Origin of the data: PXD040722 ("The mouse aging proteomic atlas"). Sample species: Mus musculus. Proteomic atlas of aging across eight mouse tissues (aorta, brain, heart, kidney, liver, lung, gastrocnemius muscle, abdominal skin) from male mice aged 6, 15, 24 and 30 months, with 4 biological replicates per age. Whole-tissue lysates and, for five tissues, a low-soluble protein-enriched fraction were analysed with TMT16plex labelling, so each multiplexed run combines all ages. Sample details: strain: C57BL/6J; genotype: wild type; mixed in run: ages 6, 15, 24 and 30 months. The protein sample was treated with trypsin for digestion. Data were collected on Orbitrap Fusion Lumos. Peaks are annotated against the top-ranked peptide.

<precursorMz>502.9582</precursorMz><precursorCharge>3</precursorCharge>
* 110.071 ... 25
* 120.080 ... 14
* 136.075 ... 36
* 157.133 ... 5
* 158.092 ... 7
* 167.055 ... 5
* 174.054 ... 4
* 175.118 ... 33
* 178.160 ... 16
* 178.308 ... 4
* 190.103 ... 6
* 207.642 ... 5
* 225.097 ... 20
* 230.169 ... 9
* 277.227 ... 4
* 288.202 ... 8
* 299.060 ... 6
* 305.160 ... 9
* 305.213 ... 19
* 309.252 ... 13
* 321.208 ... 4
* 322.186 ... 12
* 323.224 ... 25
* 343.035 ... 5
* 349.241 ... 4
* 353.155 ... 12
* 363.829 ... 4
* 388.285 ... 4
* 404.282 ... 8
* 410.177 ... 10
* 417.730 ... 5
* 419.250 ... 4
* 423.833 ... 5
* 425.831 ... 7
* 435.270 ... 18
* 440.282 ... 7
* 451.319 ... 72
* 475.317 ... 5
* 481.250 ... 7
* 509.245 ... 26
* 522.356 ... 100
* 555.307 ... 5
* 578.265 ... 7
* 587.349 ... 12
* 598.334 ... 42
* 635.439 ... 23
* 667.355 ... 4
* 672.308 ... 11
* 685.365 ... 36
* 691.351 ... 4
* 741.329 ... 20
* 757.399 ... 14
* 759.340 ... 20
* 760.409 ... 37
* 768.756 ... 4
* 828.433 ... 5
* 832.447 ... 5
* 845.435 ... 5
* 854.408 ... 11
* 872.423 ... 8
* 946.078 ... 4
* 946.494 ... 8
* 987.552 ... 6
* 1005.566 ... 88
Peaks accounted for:
451.319 y1 +K[TMTpro]
522.356 y2 +A
635.439 y3 +L
225.097 b2 +SH
353.155 b3 +Q
410.177 b4 +G
509.245 b5 +V
672.308 b6 +Y
759.340 b7 +S
872.423 b8 +L
741.329 b7-18
854.408 b8-18
481.250 a5
110.071 imm(H)
136.075 imm(Y)
305.213 tag ion
First choice: SHQGVYSLLAK[TMTpro]
Confidence in the match: confident, 99%
Also possible: n/a
Mods: a TMTpro tag on K11 | Mass error: +0.1 ppm | Explained intensity: 43%